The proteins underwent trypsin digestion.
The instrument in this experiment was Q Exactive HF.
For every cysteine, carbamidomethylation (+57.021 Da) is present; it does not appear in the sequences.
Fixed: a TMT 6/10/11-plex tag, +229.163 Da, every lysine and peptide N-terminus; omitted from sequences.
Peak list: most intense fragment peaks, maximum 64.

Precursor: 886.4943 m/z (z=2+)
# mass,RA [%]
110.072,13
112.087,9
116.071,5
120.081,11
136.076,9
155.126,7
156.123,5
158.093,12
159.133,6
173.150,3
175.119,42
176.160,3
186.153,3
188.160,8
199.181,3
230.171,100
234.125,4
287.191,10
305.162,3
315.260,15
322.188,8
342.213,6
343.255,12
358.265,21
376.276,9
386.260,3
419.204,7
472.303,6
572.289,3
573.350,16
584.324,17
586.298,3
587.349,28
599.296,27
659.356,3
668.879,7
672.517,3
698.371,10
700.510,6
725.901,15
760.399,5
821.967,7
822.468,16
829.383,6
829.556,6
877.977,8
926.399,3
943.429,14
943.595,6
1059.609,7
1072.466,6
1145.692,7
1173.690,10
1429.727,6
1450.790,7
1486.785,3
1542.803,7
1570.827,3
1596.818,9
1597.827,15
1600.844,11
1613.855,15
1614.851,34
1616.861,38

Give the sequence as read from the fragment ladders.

With m/z 886.4943 and charge 2+, the precursor has a neutral mass of 1770.974 Da.

The y series is read from the C-terminus and starts from water plus a proton (19.018):
y1 175.119: +156.101 = R
y2 322.188: +147.069 = F
y4 599.296: +277.108 = a gap (could be N + Y, in either order)
y6 829.383: +230.087 = a gap (could be E + T, in either order)
y7 943.429: +114.046 = N
y8 1072.466: +129.037 = E
y9 1429.727: +357.261 = K(+229.16)
MH+ exceeds the last y ion by 342.25, corresponding to L/I with the terminal +229.16

b series read N-terminus first; origin at a proton (1.007):
b1 343.255: +342.248 = L/I with the terminal +229.16
b2 700.510: +357.255 = K(+229.16)
b3 829.556: +129.046 = E
b4 943.595: +114.039 = N
b6 1173.690: +230.095 = a gap (could be E + T, or M + V, in either order)
b8 1450.790: +277.100 = a gap (could be N + Y, in either order)
How far from the last b ion to MH+ minus water? 303.18 = a gap (could be F + R, in either order)

So far the sequence reads LKEN[230.095][277.100]FR, with masses in place of the unread parts. L is written for L/I.

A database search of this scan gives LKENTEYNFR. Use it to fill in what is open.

230.095 Da is TE, whose residues add up to 230.090.
277.100 Da is YN, whose residues add up to 277.106.
The whole peptide comes to 1770.967 Da, against 1770.974 measured.

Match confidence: 99%
Assignments: y1 (175.119) | y2 (322.188) | y4 (599.296) | y6 (829.383) | y7 (943.429) | y8 (1072.466) | y9 (1429.727) | b1 (343.255) | b2 (700.510) | b3 (829.556) | b4 (943.595) | b6 (1173.690) | b6 2+ (587.349) | b7 2+ (668.879) | b8 (1450.790) | b8 2+ (725.901) | y1-NH3 (158.093) | y2-NH3 (305.162) | y3-NH3 (419.204) | y7-NH3 (926.399) | a1 (315.260) | a2 (672.517) | a6 (1145.692) | precursor-NH3 2+ (877.977) | immonium R-NH3 (112.087) | immonium F (120.081) | immonium Y (136.076) | whole tag (230.171)